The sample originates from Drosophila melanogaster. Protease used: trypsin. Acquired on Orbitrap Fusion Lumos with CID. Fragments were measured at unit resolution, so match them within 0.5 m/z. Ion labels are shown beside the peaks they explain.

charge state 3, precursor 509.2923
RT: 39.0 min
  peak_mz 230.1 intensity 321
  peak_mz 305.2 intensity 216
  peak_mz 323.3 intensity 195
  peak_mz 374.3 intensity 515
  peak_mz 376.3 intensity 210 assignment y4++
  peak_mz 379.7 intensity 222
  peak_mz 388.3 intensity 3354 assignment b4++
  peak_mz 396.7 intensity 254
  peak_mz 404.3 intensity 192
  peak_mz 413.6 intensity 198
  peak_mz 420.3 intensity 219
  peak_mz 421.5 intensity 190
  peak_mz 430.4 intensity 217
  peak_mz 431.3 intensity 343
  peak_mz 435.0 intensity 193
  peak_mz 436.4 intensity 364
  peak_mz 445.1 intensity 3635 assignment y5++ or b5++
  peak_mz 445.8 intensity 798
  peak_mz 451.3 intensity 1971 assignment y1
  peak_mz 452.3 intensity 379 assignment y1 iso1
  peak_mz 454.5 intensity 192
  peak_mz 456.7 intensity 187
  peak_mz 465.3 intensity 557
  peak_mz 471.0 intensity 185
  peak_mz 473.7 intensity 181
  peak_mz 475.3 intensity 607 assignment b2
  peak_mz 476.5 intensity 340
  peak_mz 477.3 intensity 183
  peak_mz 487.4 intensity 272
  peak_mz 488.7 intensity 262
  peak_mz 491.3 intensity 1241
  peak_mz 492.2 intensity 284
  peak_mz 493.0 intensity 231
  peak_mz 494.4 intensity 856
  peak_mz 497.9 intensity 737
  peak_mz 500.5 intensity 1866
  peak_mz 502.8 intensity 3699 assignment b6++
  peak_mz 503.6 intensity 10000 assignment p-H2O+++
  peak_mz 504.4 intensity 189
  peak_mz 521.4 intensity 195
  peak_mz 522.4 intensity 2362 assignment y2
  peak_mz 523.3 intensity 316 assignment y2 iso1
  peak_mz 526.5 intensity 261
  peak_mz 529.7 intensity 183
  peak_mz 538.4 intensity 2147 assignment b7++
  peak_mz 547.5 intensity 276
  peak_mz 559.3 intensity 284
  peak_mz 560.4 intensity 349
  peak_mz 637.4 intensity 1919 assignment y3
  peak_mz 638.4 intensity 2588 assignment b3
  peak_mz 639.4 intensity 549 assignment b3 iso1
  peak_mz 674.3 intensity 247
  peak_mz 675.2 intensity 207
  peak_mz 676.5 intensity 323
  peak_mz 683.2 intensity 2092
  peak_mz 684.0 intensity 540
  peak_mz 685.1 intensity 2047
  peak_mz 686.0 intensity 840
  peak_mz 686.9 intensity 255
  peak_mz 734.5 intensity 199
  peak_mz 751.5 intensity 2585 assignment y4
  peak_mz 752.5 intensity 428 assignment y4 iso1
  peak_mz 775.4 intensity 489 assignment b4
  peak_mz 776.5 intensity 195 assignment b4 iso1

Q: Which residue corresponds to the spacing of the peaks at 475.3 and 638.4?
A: It works out to 163.1, which fits tyrosine (Y) (residue mass 163.1).

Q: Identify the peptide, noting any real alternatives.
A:
- [+304.2071]-GIYHNDAK[+304.2071] 98%

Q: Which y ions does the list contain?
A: y1, y2, y3 and y4.

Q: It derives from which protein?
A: Arginine kinase 1 (Argk1, P48610), residues 209 to 216.